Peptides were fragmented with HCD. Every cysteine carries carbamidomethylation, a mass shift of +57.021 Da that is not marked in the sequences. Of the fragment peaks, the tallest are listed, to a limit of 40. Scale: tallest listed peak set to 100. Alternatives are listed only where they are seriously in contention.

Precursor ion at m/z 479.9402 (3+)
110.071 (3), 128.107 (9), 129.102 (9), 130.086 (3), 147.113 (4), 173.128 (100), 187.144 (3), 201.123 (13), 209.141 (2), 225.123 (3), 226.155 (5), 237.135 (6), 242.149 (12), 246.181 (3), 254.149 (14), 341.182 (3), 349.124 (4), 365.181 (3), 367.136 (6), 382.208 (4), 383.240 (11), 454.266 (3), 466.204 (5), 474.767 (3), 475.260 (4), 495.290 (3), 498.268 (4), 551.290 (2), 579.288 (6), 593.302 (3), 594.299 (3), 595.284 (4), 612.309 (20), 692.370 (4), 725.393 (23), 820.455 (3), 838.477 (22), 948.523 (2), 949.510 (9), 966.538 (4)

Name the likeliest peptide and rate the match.
TVGTIQLINDHVK
Confidence: 99%

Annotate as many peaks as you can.
Imm-H 110.071 | y(1)-H2O+ 129.102 | y(1)-NH3+ 130.086 | y(1)+ 147.113 | a(2)+ 173.128 | b(2)+ 201.123 | int. HV-CO 209.141 | int. HV 237.135 | int. IQ 242.149 | y(2)+ 246.181 | b(4)-H2O+ 341.182 | int. NDH 367.136 | y(3)+ 383.240 | b(5)-H2O+ 454.266 | int. NDHV 466.204 | y(8)-H2O++ 474.767 | y(8)-NH3++ 475.260 | y(4)+ 498.268 | y(5)-H2O+ 594.299 | y(5)-NH3+ 595.284 | y(5)+ 612.309 | y(6)+ 725.393 | y(7)+ 838.477 | y(8)-H2O+ 948.523 | y(8)-NH3+ 949.510 | y(8)+ 966.538

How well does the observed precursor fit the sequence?
Calculated m/z: 479.9402; error: 0.0 ppm.

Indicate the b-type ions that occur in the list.
b2.

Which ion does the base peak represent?
m/z 173.128 = a(2)+; the first 2 residues (TV), charge 1+, minus CO.

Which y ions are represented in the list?
y1, y2, y3, y4, y5, y6, y7 and y8.